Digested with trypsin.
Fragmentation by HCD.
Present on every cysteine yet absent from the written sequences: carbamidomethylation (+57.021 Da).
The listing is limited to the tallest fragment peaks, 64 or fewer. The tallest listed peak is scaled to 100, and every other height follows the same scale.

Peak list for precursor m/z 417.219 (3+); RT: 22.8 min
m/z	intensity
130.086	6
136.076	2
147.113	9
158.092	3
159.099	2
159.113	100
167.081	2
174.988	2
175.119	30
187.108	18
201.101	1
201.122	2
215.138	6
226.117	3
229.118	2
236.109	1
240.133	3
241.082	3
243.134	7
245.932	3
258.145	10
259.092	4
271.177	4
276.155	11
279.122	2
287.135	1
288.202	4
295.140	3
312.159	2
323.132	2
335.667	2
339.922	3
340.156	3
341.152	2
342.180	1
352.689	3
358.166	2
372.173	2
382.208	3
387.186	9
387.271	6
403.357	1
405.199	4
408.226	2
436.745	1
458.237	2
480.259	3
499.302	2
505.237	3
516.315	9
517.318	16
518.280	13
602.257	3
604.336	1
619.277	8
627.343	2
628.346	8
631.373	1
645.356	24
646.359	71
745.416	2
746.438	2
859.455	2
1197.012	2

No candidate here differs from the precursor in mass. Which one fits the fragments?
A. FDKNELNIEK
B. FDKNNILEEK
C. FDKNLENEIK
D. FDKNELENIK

Candidate B.

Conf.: secure, 99%
Peaks accounted for: y1-NH3+ 130.09; y1+ 147.11; y2-H2O+ 258.15; y2+ 276.16; y3-H2O+ 387.19; y3+ 405.20; b4+ 505.24; y4+ 518.28; b5-NH3+ 602.26; b5+ 619.28; y5+ 631.37; y6+ 745.42; y7+ 859.46